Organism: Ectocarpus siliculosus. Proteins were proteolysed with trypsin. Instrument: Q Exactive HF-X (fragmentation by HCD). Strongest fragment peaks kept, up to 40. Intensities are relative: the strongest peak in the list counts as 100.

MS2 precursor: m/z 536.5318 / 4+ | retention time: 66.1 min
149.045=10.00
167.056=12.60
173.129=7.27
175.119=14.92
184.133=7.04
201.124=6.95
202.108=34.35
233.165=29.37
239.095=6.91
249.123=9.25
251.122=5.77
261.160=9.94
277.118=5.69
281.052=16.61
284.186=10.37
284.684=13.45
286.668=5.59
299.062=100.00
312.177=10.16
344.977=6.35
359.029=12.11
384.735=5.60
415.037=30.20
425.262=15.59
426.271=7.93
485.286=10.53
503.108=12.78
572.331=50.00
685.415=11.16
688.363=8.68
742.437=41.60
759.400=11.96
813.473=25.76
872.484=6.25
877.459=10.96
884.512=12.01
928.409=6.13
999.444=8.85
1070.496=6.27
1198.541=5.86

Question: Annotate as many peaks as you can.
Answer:
175.119,y1 +R
312.177,y2 +H
425.262,y3 +L
572.331,y4 +F
286.668,y4^2+
685.415,y5 +I
742.437,y6 +G
813.473,y7 +A
884.512,y8 +A
877.459,y17^2+
261.160,b2 +IF
233.165,a2

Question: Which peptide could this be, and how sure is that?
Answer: {"IFENEVRDGGAAAAGIFLHR": 0.99}

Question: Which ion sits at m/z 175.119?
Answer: m/z 175.119, ion y1, the last residue (R), charge 1+.

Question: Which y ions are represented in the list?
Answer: y1, y2, y3, y4, y5, y6, y7, y8 and y17.

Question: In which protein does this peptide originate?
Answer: Mannuronan C-5-epimerase 4 (MEP4, D8LC73), residues 708 to 727.